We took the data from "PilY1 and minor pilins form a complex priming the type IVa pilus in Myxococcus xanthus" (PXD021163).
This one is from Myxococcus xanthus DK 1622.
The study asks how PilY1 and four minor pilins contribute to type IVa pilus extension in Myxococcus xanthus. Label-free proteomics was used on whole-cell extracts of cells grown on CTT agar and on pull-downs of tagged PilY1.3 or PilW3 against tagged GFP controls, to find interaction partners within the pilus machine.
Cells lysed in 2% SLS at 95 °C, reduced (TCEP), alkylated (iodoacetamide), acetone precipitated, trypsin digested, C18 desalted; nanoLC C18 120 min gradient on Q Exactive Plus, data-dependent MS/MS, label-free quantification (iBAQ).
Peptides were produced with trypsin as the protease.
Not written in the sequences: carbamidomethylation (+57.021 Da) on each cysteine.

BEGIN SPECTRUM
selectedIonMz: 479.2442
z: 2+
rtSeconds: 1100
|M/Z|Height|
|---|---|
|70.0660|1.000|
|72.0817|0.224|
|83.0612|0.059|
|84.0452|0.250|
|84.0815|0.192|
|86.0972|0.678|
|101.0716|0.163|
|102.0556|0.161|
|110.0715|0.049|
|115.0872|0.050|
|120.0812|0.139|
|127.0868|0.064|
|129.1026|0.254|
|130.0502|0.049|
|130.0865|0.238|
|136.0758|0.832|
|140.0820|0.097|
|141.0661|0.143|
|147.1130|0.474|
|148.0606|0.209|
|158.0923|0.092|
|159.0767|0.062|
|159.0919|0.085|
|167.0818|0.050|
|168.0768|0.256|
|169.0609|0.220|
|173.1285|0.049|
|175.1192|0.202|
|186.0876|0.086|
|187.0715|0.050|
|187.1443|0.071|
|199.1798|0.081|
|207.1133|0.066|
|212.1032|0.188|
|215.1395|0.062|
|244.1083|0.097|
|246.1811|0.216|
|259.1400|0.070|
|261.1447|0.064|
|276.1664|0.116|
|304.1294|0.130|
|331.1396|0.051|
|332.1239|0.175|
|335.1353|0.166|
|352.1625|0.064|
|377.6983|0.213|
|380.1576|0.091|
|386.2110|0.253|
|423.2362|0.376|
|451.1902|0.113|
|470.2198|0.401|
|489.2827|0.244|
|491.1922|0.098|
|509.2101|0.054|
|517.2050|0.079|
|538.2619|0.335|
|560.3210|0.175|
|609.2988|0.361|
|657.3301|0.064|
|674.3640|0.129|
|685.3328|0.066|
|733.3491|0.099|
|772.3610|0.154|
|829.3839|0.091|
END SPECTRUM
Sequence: EGPNAGWVK
Certainty: 99%
Modifications: none | Molecular formula: C43H64N12O13 | Theoretical neutral mass: 956.4716 Da | Bonds covered: 6 of 8 | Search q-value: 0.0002 | Protein: FAD/NAD(P)-binding domain-containing protein (MXAN_0181, Q1DFV9) | Taxon: Myxococcus xanthus
Fragment matches:
70.07 → imm(P)
72.08 → imm(V)
84.05 → imm(E-H2O)
84.08 → imm(K-NH3)
102.06 → a1
129.10 → y1-H2O
130.09 → y1-NH3
147.11 → y1
159.08 → a2
159.09 → imm(W)
169.06 → b2-H2O
187.07 → b2
246.18 → y2
377.70 → y7-NH3 2+
380.16 → b4-H2O
386.21 → y7 2+
451.19 → b5-H2O
489.28 → y4
560.32 → y5
657.33 → y6-NH3
674.36 → y6
Looks chimeric with: QGYADFTR (2+), giving y1 175.12, b2 186.09, y2 276.17, y3 423.24, y4 538.26, y5 609.30, y6 772.36, y7 829.38